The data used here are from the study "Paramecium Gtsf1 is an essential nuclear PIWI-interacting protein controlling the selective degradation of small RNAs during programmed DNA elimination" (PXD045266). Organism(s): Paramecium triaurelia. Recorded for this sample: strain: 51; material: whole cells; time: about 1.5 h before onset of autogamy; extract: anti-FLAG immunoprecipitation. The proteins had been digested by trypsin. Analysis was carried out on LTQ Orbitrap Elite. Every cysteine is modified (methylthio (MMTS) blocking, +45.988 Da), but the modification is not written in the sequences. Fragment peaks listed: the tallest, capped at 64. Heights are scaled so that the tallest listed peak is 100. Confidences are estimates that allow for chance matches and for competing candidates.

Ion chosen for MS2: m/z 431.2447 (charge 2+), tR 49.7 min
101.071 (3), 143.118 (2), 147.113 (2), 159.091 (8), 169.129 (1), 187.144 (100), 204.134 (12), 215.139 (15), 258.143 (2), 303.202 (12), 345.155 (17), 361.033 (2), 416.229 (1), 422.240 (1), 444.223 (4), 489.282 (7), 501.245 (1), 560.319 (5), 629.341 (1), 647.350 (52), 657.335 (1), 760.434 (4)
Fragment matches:
ion	m/z
y(1)	147.113
imm(W)	159.091
a(2)	187.144
y(2)	204.134
b(2)	215.139
y(3)	303.202
internal-SAW	345.155
precursor-H2O 2+	422.240
internal-SAWV	444.223
y(4)	489.282
y(5)	560.319
y(6)-H2O	629.341
y(6)	647.350
y(7)	760.434
First choice: TLSAWVGK (0.99)
Modified residues: none | Monoisotopic mass: 860.4756 Da | Residues whose order the peaks leave open: none